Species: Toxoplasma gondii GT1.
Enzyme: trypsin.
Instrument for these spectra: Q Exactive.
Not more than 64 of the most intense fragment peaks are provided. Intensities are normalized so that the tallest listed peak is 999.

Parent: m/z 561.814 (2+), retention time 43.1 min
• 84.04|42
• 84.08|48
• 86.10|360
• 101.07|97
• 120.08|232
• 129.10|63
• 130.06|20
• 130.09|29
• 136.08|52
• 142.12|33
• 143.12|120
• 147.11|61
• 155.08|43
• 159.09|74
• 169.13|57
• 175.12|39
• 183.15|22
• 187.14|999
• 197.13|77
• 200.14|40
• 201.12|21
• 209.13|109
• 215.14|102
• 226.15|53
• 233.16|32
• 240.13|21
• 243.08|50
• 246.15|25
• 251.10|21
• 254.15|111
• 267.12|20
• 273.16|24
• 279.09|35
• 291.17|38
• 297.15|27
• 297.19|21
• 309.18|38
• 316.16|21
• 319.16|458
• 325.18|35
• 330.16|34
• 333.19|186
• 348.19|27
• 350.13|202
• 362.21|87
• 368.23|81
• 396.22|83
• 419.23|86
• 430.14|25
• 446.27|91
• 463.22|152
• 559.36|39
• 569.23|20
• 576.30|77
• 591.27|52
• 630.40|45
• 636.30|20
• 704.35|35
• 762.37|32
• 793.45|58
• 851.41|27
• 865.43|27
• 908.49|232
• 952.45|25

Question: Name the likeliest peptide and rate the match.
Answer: {"TIDYALLWK": "very high, 99%"}

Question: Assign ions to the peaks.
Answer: 187.14 a2+, 86.10 immonium L/I, 908.49 y7+, 350.13 int DYA, 333.19 y2+, 463.22 int IDYA, 215.14 b2+, 446.27 y3+, 197.13 b2-H2O+, 159.09 immonium W, 129.10 y1-H2O+, 147.11 y1+, 793.45 y6+, 136.08 immonium Y, 84.08 immonium K-NH3, 630.40 y5+, 559.36 y4+, 279.09 int DY, 330.16 b3+, 130.09 y1-NH3+, 251.10 int DY-CO, 316.16 y2-NH3+

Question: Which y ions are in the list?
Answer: y1, y2, y3, y4, y5, y6 and y7.

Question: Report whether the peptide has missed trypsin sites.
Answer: Count: 0.

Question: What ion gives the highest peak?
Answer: The ion a2+ gives the peak at m/z 187.14; it corresponds to the first 2 residues (TI), charge 1+, minus CO.

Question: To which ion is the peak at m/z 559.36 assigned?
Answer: At m/z 559.36: y4+, corresponding to the last 4 residues (LLWK), charge 1+.